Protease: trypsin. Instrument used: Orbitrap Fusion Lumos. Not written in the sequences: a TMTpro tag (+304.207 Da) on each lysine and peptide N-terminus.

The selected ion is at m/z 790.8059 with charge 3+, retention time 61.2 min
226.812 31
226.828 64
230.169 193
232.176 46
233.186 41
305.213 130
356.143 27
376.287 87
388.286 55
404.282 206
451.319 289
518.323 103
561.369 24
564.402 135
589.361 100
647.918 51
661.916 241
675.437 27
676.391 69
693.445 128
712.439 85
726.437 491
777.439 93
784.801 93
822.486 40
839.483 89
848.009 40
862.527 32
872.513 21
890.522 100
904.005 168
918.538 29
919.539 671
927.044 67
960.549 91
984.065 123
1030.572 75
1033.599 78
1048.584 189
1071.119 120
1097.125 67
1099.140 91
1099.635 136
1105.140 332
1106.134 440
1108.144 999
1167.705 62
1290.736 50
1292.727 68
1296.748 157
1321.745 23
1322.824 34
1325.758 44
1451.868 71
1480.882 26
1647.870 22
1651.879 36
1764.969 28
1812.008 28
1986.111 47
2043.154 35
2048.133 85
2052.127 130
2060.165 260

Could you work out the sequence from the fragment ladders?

Given a precursor m/z of 790.8059 and a charge of 3+, the neutral mass equals 2369.396 Da.

y ions: C-terminus first, starting mass water plus a proton (19.018):
y1 451.319: +432.301 = K(+304.21)
y2 564.402: +113.083 = L/I
y3 693.445: +129.043 = E
y4 822.486: +129.041 = E
y5 919.539: +97.053 = P
y6 1048.584: +129.045 = E
y7 1480.882: +432.298 = K(+304.21)
Step from the final y ion to the whole peptide (MH+): 889.52 = unidentified residues

b ions read from the N-terminal end; the starting point is a proton (1.007):
b1 404.282: +403.275 = V with the terminal +304.21
b2 518.323: +114.041 = N
b3 589.361: +71.038 = A
b4 676.391: +87.030 = S
b5 777.439: +101.048 = T
b6 890.522: +113.083 = L/I
b7 1322.824: +432.302 = K(+304.21)
b8 1451.868: +129.044 = E

Peptide matched to the spectrum: VNASTLKEPEEIK, computed mass 2369.399 Da. These steps cannot tell L from I.

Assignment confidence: near certain
Labelled peaks:
451.319: y1
564.402: y2
693.445: y3
822.486: y4
919.539: y5
1048.584: y6
1480.882: y7
848.009: y9²⁺
927.044: y11²⁺
984.065: y12²⁺
404.282: b1
518.323: b2
589.361: b3
676.391: b4
777.439: b5
890.522: b6
1322.824: b7
661.916: b7²⁺
1451.868: b8
726.437: b8²⁺
839.483: b10²⁺
904.005: b11²⁺
960.549: b12²⁺
675.437: y3-H2O
1030.572: y6-H2O
918.538: y11-NH3²⁺
872.513: b6-H2O
376.287: a1
561.369: a3
862.527: a6
784.801: precursor-H2O³⁺
356.143: int(EPE)
305.213: tag ion